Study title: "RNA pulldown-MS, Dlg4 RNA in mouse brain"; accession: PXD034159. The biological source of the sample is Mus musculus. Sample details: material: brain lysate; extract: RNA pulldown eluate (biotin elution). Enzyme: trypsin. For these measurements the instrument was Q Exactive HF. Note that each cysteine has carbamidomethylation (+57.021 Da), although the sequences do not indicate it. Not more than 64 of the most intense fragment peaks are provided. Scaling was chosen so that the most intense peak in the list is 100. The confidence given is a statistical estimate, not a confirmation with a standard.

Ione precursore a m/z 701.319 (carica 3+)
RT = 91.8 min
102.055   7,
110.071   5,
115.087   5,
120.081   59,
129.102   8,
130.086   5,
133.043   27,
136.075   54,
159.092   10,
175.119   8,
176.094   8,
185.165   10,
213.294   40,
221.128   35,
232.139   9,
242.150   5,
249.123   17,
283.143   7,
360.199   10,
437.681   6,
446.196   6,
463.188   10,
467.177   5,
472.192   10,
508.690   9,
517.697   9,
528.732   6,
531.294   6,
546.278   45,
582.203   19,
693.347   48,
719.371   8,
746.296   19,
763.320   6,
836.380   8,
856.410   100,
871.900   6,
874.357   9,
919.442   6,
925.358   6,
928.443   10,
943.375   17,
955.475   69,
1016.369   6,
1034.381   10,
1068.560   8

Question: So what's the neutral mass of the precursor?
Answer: That works out to 2100.935 Da: (m/z − 1.00728) × 3.

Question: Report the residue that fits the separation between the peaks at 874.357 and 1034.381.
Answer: The gap comes to 160.024. The residue that fits is cysteine (C) with carbamidomethylation, residue mass 160.031.

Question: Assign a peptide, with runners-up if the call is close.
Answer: QPEEDFQCIVYFWQGR
Confidence in the match: very strong, 99%
Lower-ranked matches: none

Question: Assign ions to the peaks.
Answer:
y(6) 856.410
y(7) 955.475
imm F 120.081
imm Y 136.075
y(5) 693.347
y(4) 546.278
imm C(cam) 133.043
b(6) 746.296
b(5)-NH3 582.203
imm W 159.092
b(8) 1034.381
y(3) 360.199
y(2) 232.139
b(7) 874.357
y(8) 1068.560
y(1) 175.119
imm E 102.055
b(8)-H2O 1016.369
b(4)-NH3 467.177

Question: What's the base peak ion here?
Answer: mz=856.410; ion=y(6); description=the last 6 residues (YFWQGR), charge 1+

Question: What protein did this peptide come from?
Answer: Protein flightless-1 homolog (Flii, Q9JJ28), residues 977 to 992.

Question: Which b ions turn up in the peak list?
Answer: b6, b7 and b8.